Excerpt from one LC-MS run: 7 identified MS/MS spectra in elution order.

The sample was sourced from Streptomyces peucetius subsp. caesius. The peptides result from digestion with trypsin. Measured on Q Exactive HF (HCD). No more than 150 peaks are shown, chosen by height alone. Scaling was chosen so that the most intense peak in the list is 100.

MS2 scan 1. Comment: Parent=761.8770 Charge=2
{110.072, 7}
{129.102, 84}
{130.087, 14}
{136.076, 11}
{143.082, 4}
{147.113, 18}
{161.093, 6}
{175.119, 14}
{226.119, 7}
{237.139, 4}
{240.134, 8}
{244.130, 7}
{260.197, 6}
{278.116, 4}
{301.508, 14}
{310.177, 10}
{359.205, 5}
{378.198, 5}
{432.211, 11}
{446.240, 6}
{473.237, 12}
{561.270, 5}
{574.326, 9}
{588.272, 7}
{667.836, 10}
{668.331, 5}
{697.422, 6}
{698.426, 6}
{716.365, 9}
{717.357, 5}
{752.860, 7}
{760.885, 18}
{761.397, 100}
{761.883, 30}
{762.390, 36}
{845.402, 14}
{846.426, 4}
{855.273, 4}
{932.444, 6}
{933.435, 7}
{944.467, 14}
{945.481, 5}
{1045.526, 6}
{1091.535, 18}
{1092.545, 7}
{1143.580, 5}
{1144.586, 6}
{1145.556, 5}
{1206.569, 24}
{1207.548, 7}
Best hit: STKDFVEKDYYK (firm, 99%)
Explained peaks: 129.102 y1-H2O | 130.087 y1-NH3 | 136.076 imm(Y) | 147.113 y1 | 161.093 a2 | 244.130 KD internal | 310.177 y2 | 432.211 b4 | 473.237 y3 | 561.270 b5-H2O | 588.272 y4 | 667.836 y10++ | 668.331 y10++ isotope | 716.365 y5 | 752.860 p-H2O++ | 845.402 y6 | 944.467 y7 | 1091.535 y8 | 1092.545 y8 isotope | 1206.569 y9

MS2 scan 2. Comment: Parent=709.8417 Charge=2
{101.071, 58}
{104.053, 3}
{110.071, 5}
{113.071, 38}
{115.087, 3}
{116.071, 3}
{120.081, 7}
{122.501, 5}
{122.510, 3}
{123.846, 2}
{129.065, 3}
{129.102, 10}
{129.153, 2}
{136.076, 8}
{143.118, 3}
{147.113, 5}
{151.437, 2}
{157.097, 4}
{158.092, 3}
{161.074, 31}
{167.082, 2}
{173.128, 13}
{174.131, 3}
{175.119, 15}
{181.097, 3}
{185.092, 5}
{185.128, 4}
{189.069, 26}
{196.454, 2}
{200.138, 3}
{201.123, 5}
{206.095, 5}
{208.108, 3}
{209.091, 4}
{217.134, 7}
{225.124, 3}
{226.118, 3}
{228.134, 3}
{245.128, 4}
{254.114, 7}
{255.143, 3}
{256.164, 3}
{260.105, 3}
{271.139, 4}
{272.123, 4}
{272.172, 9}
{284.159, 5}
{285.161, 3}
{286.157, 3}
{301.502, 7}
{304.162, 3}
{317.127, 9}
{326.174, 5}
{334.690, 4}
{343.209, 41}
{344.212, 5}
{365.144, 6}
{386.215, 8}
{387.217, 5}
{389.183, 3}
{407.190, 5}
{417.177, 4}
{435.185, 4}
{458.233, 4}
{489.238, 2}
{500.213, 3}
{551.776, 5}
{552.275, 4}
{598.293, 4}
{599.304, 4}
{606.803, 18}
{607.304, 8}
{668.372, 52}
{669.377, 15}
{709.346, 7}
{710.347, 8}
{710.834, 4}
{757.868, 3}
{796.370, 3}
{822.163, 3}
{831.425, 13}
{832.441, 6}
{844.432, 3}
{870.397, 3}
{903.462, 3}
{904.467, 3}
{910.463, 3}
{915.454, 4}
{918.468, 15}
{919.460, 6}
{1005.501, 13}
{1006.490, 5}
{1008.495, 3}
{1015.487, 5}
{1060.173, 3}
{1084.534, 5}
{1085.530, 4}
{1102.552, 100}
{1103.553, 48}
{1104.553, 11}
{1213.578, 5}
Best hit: GMQPSSYPLDAPR (firm, 99%)
Explained peaks: 101.071 imm(Q) | 104.053 imm(M) | 136.076 imm(Y) | 157.097 PS-CO internal | 158.092 y1-NH3 | 161.074 a2 | 167.082 PS-H2O internal | 175.119 y1 | 185.092 PS internal | 189.069 b2 | 226.118 QP internal | 254.114 PSS-H2O internal | 255.143 y2-NH3 | 260.105 MQ internal | 272.123 PSS internal | 272.172 y2 | 317.127 b3 | 326.174 y6-NH3++ | 334.690 y6++ | 343.209 y3 | 344.212 y3 isotope | 435.185 PSSY internal | 458.233 y4 | 551.776 y10++ | 552.275 y10++ isotope | 606.803 y11-H2O++ | 607.304 y11-H2O++ isotope | 668.372 y6 | 669.377 y6 isotope | 918.468 y8 | 1005.501 y9 | 1084.534 y10-H2O | 1085.530 y10-H2O isotope | 1102.552 y10 | 1103.553 y10 isotope | 1104.553 y10 2nd isotope | 1213.578 y11-NH3

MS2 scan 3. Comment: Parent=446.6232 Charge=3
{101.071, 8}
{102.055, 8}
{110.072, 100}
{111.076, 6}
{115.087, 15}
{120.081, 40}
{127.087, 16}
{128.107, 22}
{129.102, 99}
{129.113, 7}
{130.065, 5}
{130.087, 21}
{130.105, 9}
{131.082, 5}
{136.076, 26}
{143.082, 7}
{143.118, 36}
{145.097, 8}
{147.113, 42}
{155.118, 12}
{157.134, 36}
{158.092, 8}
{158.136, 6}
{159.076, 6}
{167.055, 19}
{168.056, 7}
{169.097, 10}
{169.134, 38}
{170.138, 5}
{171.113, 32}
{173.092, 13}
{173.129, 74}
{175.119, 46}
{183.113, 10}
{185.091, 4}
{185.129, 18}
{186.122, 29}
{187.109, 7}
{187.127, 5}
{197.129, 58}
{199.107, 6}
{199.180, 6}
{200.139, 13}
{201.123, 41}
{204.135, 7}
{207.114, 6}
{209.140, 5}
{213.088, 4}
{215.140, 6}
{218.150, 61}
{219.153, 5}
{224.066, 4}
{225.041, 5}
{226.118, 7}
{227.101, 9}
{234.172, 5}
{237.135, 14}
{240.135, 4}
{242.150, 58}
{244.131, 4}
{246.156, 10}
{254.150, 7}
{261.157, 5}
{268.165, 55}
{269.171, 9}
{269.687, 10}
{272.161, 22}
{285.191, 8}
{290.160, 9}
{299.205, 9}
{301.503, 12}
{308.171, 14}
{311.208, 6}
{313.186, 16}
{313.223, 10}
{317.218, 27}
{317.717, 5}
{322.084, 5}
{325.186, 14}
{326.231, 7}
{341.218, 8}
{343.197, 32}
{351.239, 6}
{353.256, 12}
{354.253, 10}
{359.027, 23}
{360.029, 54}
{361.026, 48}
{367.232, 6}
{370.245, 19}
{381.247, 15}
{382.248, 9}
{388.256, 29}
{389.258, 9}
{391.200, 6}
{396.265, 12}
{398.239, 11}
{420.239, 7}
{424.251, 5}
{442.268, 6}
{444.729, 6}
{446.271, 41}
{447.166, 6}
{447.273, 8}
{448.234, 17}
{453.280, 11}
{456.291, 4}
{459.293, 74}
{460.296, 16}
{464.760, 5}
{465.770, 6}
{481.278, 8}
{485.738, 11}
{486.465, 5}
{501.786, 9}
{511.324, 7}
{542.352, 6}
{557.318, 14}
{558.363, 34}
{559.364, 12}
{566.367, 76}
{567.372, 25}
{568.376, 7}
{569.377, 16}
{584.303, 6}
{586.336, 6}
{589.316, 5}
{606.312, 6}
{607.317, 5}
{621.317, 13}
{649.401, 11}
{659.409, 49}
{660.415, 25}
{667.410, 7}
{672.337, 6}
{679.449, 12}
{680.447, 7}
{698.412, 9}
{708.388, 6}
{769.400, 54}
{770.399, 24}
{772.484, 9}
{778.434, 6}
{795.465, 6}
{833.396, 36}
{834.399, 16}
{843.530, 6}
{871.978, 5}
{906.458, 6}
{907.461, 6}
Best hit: IGKPVAITVAAVAK (firm, 99%)
Explained peaks: 129.102 y1-H2O | 130.087 y1-NH3 | 143.118 a2 | 147.113 y1 | 171.113 b2 | 200.139 y2-H2O | 201.123 y2-NH3 | 218.150 y2 | 219.153 y2 isotope | 242.150 VAA internal | 254.150 TVA-H2O internal | 268.165 PVA internal | 269.171 PVA internal isotope | 272.161 TVA internal | 299.205 b3 | 313.186 AAVA internal | 317.218 y3 | 341.218 VAAV internal | 343.197 TVAA internal | 370.245 y4-H2O | 382.248 GKPV internal | 388.256 y4 | 389.258 y4 isotope | 396.265 b4 | 442.268 y5-NH3 | 459.293 y5 | 460.296 y5 isotope | 511.324 b11++ | 558.363 y6 | 559.364 y6 isotope | 566.367 b6 | 567.372 b6 isotope | 568.376 b6 2nd isotope | 659.409 y7 | 660.415 y7 isotope | 679.449 b7 | 680.447 b7 isotope | 843.530 y9

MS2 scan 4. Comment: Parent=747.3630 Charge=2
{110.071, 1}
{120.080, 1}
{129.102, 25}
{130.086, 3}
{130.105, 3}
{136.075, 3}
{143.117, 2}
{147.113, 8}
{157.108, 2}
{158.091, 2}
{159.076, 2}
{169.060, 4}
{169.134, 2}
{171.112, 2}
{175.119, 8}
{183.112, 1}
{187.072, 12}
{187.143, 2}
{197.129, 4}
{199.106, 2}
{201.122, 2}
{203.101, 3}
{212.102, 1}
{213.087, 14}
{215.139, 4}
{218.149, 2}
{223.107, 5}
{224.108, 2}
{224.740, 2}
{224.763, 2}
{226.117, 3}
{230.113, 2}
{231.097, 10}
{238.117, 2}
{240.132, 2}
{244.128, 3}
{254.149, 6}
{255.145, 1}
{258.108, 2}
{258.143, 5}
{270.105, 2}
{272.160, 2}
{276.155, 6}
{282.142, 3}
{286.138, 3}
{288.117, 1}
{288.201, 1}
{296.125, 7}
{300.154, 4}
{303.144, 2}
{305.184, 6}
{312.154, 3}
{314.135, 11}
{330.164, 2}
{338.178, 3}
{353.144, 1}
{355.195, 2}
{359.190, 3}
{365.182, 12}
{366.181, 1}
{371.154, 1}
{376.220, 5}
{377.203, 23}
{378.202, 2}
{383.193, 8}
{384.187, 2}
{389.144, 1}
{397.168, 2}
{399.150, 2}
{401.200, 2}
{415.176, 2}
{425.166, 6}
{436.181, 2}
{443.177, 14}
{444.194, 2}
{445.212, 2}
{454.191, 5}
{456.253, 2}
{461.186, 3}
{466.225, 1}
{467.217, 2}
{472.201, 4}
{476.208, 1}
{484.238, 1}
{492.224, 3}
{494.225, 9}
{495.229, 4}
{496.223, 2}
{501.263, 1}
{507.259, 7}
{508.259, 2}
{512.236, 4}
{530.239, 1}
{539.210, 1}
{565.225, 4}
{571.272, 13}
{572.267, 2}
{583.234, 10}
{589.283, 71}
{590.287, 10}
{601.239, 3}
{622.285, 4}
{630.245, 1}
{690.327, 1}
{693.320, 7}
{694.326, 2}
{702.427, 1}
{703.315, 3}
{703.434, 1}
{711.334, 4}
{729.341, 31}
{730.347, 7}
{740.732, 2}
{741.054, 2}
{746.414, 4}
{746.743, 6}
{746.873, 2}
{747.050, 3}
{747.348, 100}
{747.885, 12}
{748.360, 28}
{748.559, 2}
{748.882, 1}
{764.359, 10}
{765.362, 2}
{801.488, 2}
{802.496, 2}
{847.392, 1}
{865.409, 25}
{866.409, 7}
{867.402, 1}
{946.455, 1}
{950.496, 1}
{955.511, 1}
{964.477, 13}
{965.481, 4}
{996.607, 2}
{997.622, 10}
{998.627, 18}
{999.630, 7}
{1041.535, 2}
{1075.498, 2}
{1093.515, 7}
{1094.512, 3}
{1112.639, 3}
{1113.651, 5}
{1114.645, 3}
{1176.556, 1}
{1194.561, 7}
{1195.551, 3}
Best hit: EGLTEVTAADMASAK (firm, 99%)
Explained peaks: 129.102 y1-H2O | 130.086 y1-NH3 | 130.105 y1-H2O isotope | 147.113 y1 | 159.076 a2 | 169.060 b2-H2O | 187.072 b2 | 201.122 y2-NH3 | 212.102 ASA-H2O internal | 218.149 y2 | 226.117 TAA-H2O internal | 230.113 ASA internal | 244.128 TAA internal | 258.108 AAD internal | 272.160 a3 | 282.142 b3-H2O | 300.154 b3 | 305.184 y3 | 312.154 TEV-H2O internal | 330.164 TEV internal | 359.190 y4-NH3 | 376.220 y4 | 383.193 b4-H2O | 401.200 b4 | 507.259 y5 | 508.259 y5 isotope | 512.236 b5-H2O | 530.239 b5 | 589.283 y12-NH3++ | 622.285 y6 | 693.320 y7 | 694.326 y7 isotope | 764.359 y8 | 765.362 y8 isotope | 847.392 y9-H2O | 865.409 y9 | 866.409 y9 isotope | 946.455 y10-H2O | 964.477 y10 | 965.481 y10 isotope | 1075.498 y11-H2O | 1093.515 y11 | 1094.512 y11 isotope | 1176.556 y12-H2O | 1194.561 y12

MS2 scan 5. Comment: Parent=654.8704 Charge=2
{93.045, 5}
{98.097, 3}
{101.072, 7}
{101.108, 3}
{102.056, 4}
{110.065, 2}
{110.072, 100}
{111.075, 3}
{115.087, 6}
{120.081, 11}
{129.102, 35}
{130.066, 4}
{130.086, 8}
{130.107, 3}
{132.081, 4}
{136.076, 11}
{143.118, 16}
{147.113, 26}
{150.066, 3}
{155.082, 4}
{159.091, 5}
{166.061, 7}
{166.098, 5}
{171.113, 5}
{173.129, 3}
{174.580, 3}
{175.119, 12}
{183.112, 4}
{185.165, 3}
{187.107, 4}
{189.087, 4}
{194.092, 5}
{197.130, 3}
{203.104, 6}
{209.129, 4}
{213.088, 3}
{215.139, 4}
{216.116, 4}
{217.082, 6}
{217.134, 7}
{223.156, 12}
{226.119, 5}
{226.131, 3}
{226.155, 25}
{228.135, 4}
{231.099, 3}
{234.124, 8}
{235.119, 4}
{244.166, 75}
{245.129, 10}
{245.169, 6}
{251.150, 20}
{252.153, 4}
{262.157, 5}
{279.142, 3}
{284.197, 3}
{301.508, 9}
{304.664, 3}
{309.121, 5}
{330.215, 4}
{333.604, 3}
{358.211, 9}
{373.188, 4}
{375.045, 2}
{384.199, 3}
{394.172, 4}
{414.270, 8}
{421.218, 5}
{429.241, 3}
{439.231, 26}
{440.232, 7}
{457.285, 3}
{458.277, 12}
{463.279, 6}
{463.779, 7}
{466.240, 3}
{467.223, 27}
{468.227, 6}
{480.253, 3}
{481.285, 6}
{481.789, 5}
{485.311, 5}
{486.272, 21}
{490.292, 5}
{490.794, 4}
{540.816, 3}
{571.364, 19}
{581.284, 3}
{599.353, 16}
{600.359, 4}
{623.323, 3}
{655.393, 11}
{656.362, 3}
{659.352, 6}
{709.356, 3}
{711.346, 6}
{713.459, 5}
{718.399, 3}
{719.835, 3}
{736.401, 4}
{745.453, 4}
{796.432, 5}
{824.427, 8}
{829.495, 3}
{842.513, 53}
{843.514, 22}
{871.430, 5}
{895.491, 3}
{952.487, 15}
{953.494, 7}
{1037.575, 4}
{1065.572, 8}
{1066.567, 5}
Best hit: TDLHPFIAGLPK (firm, 99%)
Explained peaks: 101.108 imm(K) | 110.072 imm(H) | 111.075 imm(H) isotope | 120.081 imm(F) | 129.102 y1-H2O | 130.086 y1-NH3 | 130.107 y1-H2O isotope | 143.118 GL-CO internal | 147.113 y1 | 171.113 GL internal | 189.087 a2 | 217.082 b2 | 217.134 PF-CO internal | 223.156 LH-CO internal | 226.155 y2-H2O | 235.119 HP internal | 244.166 y2 | 245.129 PF internal | 245.169 y2 isotope | 251.150 LH internal | 252.153 LH internal isotope | 358.211 PFI internal | 414.270 y4 | 439.231 b8-H2O++ | 467.223 b4 | 468.227 b4 isotope | 485.311 y5 | 486.272 PFIAG internal | 490.292 y9++ | 490.794 y9++ isotope | 599.353 PFIAGL internal | 600.359 PFIAGL internal isotope | 711.346 b6 | 745.453 y7 | 796.432 a7 | 824.427 b7 | 842.513 y8 | 843.514 y8 isotope | 952.487 b9 | 953.494 b9 isotope | 1037.575 a10 | 1065.572 b10 | 1066.567 b10 isotope

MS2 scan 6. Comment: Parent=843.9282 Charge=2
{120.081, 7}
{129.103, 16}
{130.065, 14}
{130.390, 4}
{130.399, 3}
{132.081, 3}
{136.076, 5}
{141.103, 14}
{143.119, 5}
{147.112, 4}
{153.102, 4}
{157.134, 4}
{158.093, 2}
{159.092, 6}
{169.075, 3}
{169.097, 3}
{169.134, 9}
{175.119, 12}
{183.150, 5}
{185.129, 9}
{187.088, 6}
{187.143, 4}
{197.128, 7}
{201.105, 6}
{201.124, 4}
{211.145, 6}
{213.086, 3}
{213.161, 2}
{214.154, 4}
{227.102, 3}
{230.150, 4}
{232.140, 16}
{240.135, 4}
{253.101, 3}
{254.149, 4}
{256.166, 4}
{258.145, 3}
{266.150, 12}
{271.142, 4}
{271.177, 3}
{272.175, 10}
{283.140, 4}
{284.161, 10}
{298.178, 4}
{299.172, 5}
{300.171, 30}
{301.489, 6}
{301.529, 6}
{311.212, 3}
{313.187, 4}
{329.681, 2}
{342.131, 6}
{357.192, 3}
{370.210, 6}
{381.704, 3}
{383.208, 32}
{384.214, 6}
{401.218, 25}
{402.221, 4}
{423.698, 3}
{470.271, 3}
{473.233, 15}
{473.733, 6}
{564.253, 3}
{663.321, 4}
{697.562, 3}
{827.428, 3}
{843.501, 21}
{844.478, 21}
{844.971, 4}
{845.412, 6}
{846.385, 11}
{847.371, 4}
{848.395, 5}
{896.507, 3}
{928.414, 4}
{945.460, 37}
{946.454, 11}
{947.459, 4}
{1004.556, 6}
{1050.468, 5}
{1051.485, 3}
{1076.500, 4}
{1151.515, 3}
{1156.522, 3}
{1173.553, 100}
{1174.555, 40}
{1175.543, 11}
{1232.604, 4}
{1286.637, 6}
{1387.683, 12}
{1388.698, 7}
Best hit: LWTLPMPGQVC(+57.02)AASR (firm, 99%)
Explained peaks: 158.093 y1-NH3 | 159.092 imm(W) | 175.119 y1 | 183.150 LP-CO internal | 211.145 LP internal | 272.175 a2 | 283.140 PGQ internal | 300.171 b2 | 383.208 b3-H2O | 384.214 b3-H2O isotope | 401.218 b3 | 402.221 b3 isotope | 473.233 y9++ | 473.733 y9++ isotope | 564.253 y5 | 663.321 y6 | 945.460 y9 | 1076.500 y10 | 1156.522 y11-NH3 | 1173.553 y11 | 1174.555 y11 isotope | 1286.637 y12 | 1387.683 y13 | 1388.698 y13 isotope

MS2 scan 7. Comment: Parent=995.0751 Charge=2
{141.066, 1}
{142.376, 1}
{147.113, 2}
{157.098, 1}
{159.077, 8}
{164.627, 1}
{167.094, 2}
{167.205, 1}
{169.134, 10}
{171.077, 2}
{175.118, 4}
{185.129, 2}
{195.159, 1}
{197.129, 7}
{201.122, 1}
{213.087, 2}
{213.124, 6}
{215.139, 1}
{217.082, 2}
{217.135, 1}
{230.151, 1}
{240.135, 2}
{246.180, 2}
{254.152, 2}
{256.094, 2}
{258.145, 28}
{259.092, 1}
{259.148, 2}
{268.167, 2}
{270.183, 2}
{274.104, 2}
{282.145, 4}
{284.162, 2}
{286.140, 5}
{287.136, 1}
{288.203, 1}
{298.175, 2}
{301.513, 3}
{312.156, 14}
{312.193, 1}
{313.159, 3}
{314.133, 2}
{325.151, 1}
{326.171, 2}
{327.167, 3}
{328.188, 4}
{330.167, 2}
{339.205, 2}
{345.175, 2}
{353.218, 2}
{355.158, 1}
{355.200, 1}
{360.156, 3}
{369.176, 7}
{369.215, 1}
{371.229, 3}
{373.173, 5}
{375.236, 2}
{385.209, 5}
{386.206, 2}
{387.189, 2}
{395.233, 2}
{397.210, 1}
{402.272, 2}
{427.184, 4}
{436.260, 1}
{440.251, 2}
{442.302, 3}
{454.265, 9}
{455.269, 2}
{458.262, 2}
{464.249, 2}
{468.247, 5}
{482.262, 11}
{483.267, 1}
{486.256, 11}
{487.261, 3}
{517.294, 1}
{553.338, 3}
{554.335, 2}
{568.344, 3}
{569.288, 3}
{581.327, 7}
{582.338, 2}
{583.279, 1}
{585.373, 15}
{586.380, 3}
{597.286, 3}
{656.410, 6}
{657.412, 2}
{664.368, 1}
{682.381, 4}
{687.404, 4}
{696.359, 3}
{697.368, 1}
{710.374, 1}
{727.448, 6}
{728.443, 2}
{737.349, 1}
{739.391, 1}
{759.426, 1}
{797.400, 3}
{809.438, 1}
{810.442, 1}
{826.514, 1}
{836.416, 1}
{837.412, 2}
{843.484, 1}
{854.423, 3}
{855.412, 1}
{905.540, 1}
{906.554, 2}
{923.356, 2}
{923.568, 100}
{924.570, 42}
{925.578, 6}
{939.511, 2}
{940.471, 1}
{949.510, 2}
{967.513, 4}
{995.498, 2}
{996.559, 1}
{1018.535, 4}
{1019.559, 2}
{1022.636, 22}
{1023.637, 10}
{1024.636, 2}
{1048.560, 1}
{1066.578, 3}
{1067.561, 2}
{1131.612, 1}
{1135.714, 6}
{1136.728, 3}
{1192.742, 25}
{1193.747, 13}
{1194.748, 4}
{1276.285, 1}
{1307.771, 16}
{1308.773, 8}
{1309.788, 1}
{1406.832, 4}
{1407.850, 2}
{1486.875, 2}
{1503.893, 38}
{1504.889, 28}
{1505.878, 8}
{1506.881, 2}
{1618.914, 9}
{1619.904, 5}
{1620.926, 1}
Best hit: TGVLDPVDGLVPVAAPLSIR (firm, 99%)
Explained peaks: 141.066 b2-H2O | 157.098 GV internal | 159.077 b2 | 169.134 PV-CO internal | 175.118 y1 | 197.129 PV internal | 201.122 LS internal | 213.087 DP internal | 230.151 a3 | 240.135 b3-H2O | 258.145 b3 | 259.148 b3 isotope | 268.167 PVA internal | 270.183 GVL internal | 286.140 DGL internal | 288.203 y2 | 298.175 PLS internal | 312.156 DPV internal | 313.159 DPV internal isotope | 326.171 LDP internal | 328.188 VLD internal | 339.205 PVAA internal | 353.218 b4-H2O | 369.176 PVDG internal | 369.215 APLS internal | 371.229 b4 | 375.236 y3 | 385.209 GVLD internal | 427.184 DPVD internal | 458.262 a5 | 468.247 b5-H2O | 482.262 PVDGL internal | 483.267 PVDGL internal isotope | 486.256 b5 | 487.261 b5 isotope | 568.344 y5-NH3 | 581.327 PVDGLV internal | 585.373 y5 | 586.380 y5 isotope | 656.410 y6 | 657.412 y6 isotope | 664.368 b7-H2O | 682.381 b7 | 727.448 y7 | 797.400 b8 | 826.514 y8 | 836.416 b9-H2O | 854.423 b9 | 923.568 y9 | 924.570 y9 isotope | 925.578 y9 2nd isotope | 939.511 a10 | 949.510 b10-H2O | 967.513 b10 | 1022.636 y10 | 1023.637 y10 isotope | 1024.636 y10 2nd isotope | 1048.560 b11-H2O | 1066.578 b11 | 1135.714 y11 | 1136.728 y11 isotope | 1192.742 y12 | 1193.747 y12 isotope | 1194.748 y12 2nd isotope | 1307.771 y13 | 1308.773 y13 isotope | 1309.788 y13 2nd isotope | 1406.832 y14 | 1486.875 y15-NH3 | 1503.893 y15 | 1504.889 y15 isotope | 1618.914 y16 | 1619.904 y16 isotope